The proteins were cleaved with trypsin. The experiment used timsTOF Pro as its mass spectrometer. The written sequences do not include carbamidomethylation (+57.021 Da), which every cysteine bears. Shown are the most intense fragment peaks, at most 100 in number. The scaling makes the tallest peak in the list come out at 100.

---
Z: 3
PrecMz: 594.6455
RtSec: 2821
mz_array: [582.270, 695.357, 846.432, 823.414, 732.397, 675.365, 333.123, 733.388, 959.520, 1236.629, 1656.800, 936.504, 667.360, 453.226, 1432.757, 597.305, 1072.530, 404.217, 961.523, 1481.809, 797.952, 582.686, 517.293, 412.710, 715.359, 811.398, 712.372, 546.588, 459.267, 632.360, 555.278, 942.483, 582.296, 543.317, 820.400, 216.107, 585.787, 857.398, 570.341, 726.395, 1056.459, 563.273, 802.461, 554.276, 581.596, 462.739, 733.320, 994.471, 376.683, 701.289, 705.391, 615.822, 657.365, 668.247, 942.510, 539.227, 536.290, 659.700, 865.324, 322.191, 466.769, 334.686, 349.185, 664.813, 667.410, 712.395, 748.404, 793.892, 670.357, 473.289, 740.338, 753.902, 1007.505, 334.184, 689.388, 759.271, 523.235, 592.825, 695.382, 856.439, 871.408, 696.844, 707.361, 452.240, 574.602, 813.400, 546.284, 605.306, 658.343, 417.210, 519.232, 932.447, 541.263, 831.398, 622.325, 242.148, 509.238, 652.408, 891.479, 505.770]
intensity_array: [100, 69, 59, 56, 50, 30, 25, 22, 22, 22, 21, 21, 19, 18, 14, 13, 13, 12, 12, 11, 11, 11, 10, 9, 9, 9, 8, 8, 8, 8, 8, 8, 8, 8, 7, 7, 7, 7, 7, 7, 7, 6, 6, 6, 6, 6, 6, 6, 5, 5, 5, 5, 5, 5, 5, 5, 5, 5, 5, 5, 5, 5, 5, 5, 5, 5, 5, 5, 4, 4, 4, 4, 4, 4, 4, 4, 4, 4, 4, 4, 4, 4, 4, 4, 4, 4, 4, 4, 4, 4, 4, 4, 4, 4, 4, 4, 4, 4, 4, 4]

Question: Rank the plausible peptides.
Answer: AHLMEIQLNGGTIEQK (very strong, 99%)

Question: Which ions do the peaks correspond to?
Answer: y3 404.22, y4 517.29, y6 675.37, y7 732.40, y8 846.43, y9 959.52, b3 322.19, b4 453.23, b5 582.27, b6 695.36, b7 823.41, b8 936.50, b10^2+ 554.28, y6-H2O 657.37, y6-NH3 658.34, y7-NH3 715.36, y9-NH3 942.48, a6 667.36, int. IQ 242.15